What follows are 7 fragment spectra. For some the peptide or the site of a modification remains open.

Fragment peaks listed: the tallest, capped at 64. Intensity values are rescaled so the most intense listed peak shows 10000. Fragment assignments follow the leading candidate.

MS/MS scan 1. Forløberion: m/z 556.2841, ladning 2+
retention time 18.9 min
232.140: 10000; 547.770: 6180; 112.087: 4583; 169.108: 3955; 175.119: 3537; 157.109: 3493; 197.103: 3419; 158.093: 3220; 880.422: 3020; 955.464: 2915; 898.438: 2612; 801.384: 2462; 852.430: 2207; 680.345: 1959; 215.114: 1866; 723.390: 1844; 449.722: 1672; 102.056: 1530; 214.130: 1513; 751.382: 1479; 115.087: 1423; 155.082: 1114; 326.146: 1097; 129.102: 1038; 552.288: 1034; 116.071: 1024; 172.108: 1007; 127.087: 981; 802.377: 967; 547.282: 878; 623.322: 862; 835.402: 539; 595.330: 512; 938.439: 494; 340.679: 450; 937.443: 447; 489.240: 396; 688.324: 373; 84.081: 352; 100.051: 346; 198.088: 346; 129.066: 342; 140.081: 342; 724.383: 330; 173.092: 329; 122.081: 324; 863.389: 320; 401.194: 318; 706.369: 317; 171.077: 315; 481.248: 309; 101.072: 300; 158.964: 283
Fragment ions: 175.119 [y1], 232.140 [y2], 489.240 [y5], 801.384 [y9], 401.194 [y9 2+], 898.438 [y10], 449.722 [y10 2+], 955.464 [y11], 214.130 [b2], 481.248 [b5], 552.288 [b6], 623.322 [b7], 680.345 [b8], 340.679 [b8 2+], 751.382 [b9], 880.422 [b10], 937.443 [b11], 157.109 [y1-H2O], 158.093 [y1-NH3], 215.114 [y2-NH3], 938.439 [y11-NH3], 197.103 [b2-NH3], 863.389 [b10-NH3], 595.330 [a7], 723.390 [a9], 852.430 [a10], 547.282 [prec-H2O 2+], 547.770 [prec-NH3 2+], 101.072 [int(GA-CO)], 127.087 [int(GP-CO)], 129.066 [int(GA)], 155.082 [int(GP)], 171.077 [int(P[+15.9949]G)], 102.056 [imm. E], 112.087 [imm. R-NH3]
Sequence: RGPP[+15.9949]GAAGAEGR (prob. 75%)

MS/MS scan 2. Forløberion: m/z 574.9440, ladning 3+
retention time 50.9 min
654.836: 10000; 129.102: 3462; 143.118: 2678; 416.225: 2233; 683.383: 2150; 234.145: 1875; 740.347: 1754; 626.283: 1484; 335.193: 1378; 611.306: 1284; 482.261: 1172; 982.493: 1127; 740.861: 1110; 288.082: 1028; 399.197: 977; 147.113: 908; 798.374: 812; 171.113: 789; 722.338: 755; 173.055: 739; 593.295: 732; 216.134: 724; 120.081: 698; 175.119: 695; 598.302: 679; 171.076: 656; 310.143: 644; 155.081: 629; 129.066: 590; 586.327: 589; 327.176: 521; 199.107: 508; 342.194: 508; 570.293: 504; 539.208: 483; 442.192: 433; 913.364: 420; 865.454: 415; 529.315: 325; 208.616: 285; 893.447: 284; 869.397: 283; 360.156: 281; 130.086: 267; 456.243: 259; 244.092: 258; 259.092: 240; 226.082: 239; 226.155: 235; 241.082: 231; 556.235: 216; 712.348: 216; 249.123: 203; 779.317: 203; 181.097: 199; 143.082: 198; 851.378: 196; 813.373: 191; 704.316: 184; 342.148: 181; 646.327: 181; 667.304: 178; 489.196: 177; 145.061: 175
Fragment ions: 175.119 [y1], 416.225 [y4], 208.616 [y4 2+], 529.315 [y5], 586.327 [y6], 683.383 [y7], 342.194 [y7 2+], 982.493 [y10], 654.836 [y13 2+], 712.348 [y14 2+], 740.861 [y15 2+], 129.066 [b2], 399.197 [y4-NH3], 646.327 [y13-NH3 2+], 226.082 [b3-NH3], 143.082 [int(P[+15.9949]G-CO)], 143.118 [int(GL-CO)], 145.061 [int(GD-CO)], 155.081 [int(PG)], 171.076 [int(P[+15.9949]G)], 171.113 [int(GL)], 173.055 [int(GD)], 327.176 [int(P[+15.9949]GR)]
Sequence: GANGDP[+15.9949]GRP[+15.9949]GEPGLP[+15.9949]GAR (prob. 75%)

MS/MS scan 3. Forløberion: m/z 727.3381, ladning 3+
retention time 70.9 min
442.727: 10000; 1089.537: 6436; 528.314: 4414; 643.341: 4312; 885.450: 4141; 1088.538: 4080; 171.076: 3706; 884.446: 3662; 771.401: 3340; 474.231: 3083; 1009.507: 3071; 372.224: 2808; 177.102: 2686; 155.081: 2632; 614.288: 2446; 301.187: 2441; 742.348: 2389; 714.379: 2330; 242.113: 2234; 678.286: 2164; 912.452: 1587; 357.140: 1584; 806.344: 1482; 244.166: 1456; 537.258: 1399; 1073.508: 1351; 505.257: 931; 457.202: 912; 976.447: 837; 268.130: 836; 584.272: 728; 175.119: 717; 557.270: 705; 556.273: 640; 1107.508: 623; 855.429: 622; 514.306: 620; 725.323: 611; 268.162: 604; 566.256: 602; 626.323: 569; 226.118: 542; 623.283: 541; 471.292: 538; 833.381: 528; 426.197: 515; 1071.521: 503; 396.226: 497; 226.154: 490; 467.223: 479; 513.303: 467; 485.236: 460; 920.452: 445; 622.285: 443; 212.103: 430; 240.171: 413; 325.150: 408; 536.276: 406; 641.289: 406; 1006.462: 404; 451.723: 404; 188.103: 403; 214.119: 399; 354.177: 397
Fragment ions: 175.119 [y1], 474.231 [y4], 678.286 [y6], 806.344 [y7], 976.447 [y9], 1073.508 [y10], 537.258 [y10 2+], 354.177 [b5], 467.223 [b6], 1006.462 [b13], 1107.508 [b14], 457.202 [y4-NH3], 557.270 [y5-CH4SO], 614.288 [y6-CH4SO], 742.348 [y7-CH4SO], 855.429 [y8-CH4SO], 912.452 [y9-CH4SO], 1009.507 [y10-CH4SO], 505.257 [y10-CH4SO 2+]
Sequence: GAAGPP[+15.9949]GP[+15.9949]P[+15.9949]GAAGTPGLQGM[+15.9949]P[+15.9949]GER (prob. 30%) / GAAGP[+15.9949]P[+15.9949]GPP[+15.9949]GAAGTPGLQGM[+15.9949]P[+15.9949]GER (prob. 10%)
Localization is not certain.

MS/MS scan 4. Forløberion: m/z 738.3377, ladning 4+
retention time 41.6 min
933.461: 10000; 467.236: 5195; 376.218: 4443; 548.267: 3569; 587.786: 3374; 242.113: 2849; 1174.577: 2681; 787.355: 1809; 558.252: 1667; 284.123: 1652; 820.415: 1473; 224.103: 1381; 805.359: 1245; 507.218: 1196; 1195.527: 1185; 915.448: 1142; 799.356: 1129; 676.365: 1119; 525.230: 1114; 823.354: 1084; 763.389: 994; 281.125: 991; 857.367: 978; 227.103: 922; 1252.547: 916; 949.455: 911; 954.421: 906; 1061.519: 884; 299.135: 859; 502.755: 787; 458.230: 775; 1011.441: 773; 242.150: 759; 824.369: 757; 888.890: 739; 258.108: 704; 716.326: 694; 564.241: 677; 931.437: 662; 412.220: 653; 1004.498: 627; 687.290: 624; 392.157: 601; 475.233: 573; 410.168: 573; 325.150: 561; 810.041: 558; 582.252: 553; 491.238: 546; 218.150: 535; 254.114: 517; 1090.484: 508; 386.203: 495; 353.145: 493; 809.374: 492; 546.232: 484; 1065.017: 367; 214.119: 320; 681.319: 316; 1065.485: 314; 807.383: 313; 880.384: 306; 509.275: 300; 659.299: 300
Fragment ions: 218.150 [y2], 376.218 [y4], 548.267 [y6], 676.365 [y7], 763.389 [y8], 820.415 [y9], 933.461 [y10], 467.236 [y10 2+], 1004.498 [y11], 502.755 [y11 2+], 1061.519 [y12], 1174.577 [y13], 587.786 [y13 2+], 242.113 [b3], 299.135 [b4], 824.369 [b19 2+], 888.890 [b20 2+], 915.448 [y10-H2O], 458.230 [y10-H2O 2+], 224.103 [b3-H2O], 281.125 [b4-H2O], 507.218 [b6-NH3], 564.241 [b7-NH3], 880.384 [b20-NH3 2+], 214.119 [a3], 227.103 [int(P[+15.9949]P[+15.9949])], 242.150 [int(P[+15.9949]K)], 258.108 [int(P[+15.9949]GS)], 284.123 [int(GP[+15.9949]P[+15.9949])], 386.203 [int(P[+15.9949]GSK)], 412.220 [int(P[+15.9949]GP[+15.9949]K)], 558.252 [int(P[+15.9949]GSKGD)]
Sequence: GPSGPQGP[+15.9949]GGP[+15.9949]P[+15.9949]GP[+15.9949]KGNSGEP[+15.9949]GAP[+15.9949]GSKGDTGAK (prob. 30%)

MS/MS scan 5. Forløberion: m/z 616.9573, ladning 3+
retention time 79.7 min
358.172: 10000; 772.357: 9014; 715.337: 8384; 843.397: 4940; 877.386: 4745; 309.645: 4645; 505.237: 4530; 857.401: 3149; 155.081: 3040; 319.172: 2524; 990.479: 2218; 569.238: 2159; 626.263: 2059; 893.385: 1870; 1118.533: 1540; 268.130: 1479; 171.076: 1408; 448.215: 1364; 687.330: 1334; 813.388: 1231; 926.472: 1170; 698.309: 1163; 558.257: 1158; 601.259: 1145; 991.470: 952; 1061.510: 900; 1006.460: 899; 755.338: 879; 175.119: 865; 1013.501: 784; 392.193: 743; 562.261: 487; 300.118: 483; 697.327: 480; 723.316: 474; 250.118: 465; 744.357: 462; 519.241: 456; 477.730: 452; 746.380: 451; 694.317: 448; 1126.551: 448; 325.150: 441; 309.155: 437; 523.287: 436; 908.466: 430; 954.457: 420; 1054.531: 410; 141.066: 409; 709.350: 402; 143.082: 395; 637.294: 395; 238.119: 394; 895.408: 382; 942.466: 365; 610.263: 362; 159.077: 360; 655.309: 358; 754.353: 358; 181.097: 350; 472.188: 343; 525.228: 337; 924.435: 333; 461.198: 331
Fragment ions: 175.119 [y1], 319.172 [y3], 448.215 [y4], 505.237 [y5], 309.645 [y6 2+], 715.337 [y7], 358.172 [y7 2+], 772.357 [y8], 843.397 [y9], 1013.501 [y11], 1126.551 [y12], 155.081 [b2], 268.130 [b3], 325.150 [b4], 569.238 [b6], 626.263 [b7], 723.316 [b8], 893.385 [b10], 1006.460 [b11], 601.259 [y6-NH3], 697.327 [y7-H2O], 698.309 [y7-NH3], 754.353 [y8-H2O], 755.338 [y8-NH3], 250.118 [b3-H2O], 562.261 [b7-CH4SO], 942.466 [b11-CH4SO], 143.082 [int(P[+15.9949]G-CO)], 171.076 [int(P[+15.9949]G)], 300.118 [int(P[+15.9949]GE)], 472.188 [int(P[+15.9949]GPM[+15.9949]G)]
Sequence: GPP[+15.9949]GPM[+15.9949]GPP[+15.9949]GLAGPP[+15.9949]GESGR (prob. 45%) / GPP[+15.9949]GP[+15.9949]MGPP[+15.9949]GLAGPP[+15.9949]GESGR (prob. 20%)
Localization is not certain.

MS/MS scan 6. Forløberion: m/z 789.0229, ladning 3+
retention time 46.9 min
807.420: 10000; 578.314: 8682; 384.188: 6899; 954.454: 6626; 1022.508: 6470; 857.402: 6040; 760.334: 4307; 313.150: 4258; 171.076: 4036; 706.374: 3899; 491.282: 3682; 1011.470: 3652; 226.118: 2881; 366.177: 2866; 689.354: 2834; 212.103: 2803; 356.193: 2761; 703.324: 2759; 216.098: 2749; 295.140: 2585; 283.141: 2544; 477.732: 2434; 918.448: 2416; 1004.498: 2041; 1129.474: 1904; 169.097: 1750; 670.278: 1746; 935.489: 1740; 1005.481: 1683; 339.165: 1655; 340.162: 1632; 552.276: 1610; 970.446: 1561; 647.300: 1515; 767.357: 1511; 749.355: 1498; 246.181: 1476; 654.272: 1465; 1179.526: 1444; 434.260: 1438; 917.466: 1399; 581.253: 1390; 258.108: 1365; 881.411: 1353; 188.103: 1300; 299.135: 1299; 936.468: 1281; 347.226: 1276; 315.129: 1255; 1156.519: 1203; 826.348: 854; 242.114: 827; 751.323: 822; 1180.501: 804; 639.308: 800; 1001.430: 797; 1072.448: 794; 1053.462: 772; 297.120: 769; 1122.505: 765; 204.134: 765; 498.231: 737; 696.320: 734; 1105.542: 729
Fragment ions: 204.134 [y2], 703.324 [y7], 760.334 [y8], 857.402 [y9], 954.454 [y10], 477.732 [y10 2+], 1011.470 [y11], 647.300 [y14 2+], 1001.430 [b11], 1072.448 [b12], 1129.474 [b13], 1122.505 [y12-NH3], 216.098 [int(GSA)], 226.118 [int(AGP)], 242.114 [int(PGS)], 283.141 [int(GPQ)], 299.135 [int(GPSG)], 313.150 [int(PGSA)], 339.165 [int(PGPS)], 340.162 [int(GPQG)]
Sequence: GESGN[+0.9840]KGEPGSAGPQGPPGPSGEEGK (prob. 65%)

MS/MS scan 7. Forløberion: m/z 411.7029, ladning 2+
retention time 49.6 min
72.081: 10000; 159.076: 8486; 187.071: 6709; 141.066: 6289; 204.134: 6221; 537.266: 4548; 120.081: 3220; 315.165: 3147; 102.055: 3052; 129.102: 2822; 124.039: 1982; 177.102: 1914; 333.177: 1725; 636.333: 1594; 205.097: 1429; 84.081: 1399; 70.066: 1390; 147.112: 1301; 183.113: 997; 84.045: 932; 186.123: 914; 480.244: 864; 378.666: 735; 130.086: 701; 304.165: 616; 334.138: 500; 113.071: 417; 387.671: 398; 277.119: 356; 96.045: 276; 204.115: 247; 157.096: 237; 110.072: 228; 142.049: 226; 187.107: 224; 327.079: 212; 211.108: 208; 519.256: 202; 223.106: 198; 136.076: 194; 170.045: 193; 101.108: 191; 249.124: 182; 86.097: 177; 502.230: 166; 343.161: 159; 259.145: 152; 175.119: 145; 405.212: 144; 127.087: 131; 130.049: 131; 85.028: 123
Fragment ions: 147.112 [y1], 204.134 [y2], 333.177 [y3], 480.244 [y4], 537.266 [y5], 636.333 [y6], 187.071 [b2], 343.161 [b4], 129.102 [y1-H2O], 130.086 [y1-NH3], 186.123 [y2-H2O], 187.107 [y2-NH3], 315.165 [y3-H2O], 159.076 [a2], 157.096 [int(VG)], 177.102 [int(GF-CO)], 205.097 [int(GF)], 249.124 [int(FQ[+0.9840]-CO)], 277.119 [int(FQ[+0.9840])], 304.165 [int(VGF)], 334.138 [int(GFQ[+0.9840])], 72.081 [imm. V], 84.045 [imm. E-H2O], 84.081 [imm. K-NH3], 101.108 [imm. K], 102.055 [imm. E], 120.081 [imm. F]
Sequence: GEVGFQ[+0.9840]GK (prob. 99%)
Mods: deamidation on Q6
Calculated mass: 821.3919 Da
Precursor error: -0.8 ppm
Source protein: Collagen alpha-2(XI) chain (COL11A2, P13942)

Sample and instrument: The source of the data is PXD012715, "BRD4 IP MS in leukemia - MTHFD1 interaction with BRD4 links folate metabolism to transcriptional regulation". Organism: Homo sapiens. Recorded for this sample: strain: MV4-11; material: nuclear extract of leukemia cells; treatment: IgG control pull-down; extract: BRD4 immunopurification, on-bead digest. The enzyme used for digestion was trypsin. Data were collected with HCD fragmentation on Q Exactive.